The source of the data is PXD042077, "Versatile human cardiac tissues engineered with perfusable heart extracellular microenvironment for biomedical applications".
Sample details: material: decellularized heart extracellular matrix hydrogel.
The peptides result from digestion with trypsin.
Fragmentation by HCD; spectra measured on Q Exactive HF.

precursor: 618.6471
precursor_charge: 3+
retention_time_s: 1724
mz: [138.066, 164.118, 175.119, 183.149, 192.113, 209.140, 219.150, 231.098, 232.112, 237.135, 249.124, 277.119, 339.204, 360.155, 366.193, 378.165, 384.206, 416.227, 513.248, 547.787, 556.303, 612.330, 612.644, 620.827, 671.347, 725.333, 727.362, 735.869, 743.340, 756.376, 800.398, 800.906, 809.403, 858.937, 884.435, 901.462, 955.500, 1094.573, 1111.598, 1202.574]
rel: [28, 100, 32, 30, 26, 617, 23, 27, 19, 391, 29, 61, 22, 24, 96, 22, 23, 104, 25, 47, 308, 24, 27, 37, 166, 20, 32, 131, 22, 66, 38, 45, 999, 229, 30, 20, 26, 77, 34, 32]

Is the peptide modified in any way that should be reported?
No.

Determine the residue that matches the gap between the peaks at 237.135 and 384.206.
The peaks are 147.071 apart, matching phenylalanine (F) with residue mass 147.068.

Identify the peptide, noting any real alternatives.
  HVFETEPLQGSGRPSGR | very strong, 99%

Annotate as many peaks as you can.
y1	175.119
a2	209.140
ET internal	231.098
b2	237.135
FE-CO internal	249.124
FE internal	277.119
PLQ internal	339.204
FET-H2O internal	360.155
b3-H2O	366.193
FET internal	378.165
b3	384.206
y4	416.227
b4	513.248
y11-NH3²⁺	547.787
y11²⁺	556.303
y6-NH3	612.330
parent-H2O³⁺	612.644
y12²⁺	620.827
y13²⁺	671.347
b6-H2O	725.333
y14-NH3²⁺	727.362
y14²⁺	735.869
b6	743.340
y8-NH3	756.376
y15-H2O²⁺	800.398
y15-H2O²⁺ M+1	800.906
y15²⁺	809.403
y16²⁺	858.937
y9-NH3	884.435
y9	901.462
y11-NH3	1094.573
y11	1111.598